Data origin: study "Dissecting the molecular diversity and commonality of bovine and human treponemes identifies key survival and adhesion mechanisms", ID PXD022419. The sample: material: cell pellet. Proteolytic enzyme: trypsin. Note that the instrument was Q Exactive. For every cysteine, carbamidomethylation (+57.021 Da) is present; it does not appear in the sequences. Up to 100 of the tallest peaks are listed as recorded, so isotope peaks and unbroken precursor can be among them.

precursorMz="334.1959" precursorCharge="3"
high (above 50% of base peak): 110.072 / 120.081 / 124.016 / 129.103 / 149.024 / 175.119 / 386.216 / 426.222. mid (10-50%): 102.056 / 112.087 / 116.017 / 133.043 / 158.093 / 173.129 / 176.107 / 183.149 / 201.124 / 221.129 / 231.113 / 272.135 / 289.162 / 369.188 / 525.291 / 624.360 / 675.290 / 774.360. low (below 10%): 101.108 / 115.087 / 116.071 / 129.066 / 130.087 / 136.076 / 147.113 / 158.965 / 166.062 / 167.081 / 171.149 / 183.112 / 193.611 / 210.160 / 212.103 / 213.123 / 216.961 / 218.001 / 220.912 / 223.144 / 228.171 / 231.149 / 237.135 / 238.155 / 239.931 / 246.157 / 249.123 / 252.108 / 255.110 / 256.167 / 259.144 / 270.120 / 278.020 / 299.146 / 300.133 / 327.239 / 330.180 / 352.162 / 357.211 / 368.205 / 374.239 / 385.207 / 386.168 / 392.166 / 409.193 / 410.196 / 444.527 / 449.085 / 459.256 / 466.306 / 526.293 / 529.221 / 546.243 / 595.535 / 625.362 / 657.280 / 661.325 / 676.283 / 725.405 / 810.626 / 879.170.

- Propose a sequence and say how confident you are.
  KFTVVHNR
Confidence: 0.99
Runners-up: -

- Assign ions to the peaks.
  101.108 [a1+]; 110.072 [H immonium]; 112.087 [R-NH3 immonium]; 120.081 [F immonium]; 158.093 [y1-NH3+]; 175.119 [y1+]; 259.144 [b2-NH3+]; 272.135 [y2-NH3+]; 289.162 [y2+]; 409.193 [y3-NH3+]; 426.222 [y3+]; 525.291 [y4+]; 526.293 [y4+ isotope]; 624.360 [y5+]; 625.362 [y5+ isotope]; 725.405 [y6+]
Looks chimeric with: VKVECPNR/3 at m/z 334.51, with 228.171 [b2+]; 327.239 [b3+]; 386.216 [y3+]; 546.243 [y4+]; 675.290 [y5+]; 774.360 [y6+]